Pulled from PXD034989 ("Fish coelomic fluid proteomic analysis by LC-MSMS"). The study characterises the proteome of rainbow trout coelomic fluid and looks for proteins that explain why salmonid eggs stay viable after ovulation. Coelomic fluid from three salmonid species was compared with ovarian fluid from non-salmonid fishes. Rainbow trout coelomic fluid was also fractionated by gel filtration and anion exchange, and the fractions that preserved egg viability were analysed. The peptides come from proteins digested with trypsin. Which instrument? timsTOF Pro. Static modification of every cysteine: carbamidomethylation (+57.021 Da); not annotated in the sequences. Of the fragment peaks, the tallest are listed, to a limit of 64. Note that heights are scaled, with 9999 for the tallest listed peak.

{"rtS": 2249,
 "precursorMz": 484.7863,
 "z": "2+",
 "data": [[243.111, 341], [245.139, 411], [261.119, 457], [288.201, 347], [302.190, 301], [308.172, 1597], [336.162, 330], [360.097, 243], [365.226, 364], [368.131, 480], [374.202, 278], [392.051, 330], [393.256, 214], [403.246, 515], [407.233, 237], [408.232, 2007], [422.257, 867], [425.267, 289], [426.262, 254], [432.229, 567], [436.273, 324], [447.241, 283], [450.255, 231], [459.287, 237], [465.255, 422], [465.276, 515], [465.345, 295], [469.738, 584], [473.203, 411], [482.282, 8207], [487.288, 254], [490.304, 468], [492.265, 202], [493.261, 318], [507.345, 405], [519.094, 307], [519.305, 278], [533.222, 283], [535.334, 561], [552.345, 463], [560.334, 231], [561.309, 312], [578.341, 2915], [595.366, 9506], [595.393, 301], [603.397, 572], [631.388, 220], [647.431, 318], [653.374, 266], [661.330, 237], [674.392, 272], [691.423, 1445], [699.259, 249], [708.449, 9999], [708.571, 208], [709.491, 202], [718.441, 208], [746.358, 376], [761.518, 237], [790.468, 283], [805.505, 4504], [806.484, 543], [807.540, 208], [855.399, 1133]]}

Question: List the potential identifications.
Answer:
  YPLIGHLR	almost certain

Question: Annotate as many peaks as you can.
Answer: 708.449 = y6 | 595.366 = y5 | 482.282 = y4 | 805.505 = y7 | 578.341 = y5-17 | 408.232 = y3-17 | 308.172 = IGH internal | 691.423 = y6-17 | 261.119 = b2 | 465.255 = y4-17 | 288.201 = y2 | 243.111 = b2-18 | 425.267 = y3 | 374.202 = b3 | 487.288 = b4 | 631.388 = PLIGHL internal

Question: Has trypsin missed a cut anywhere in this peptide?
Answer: It has none.

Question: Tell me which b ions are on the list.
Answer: b2, b3 and b4.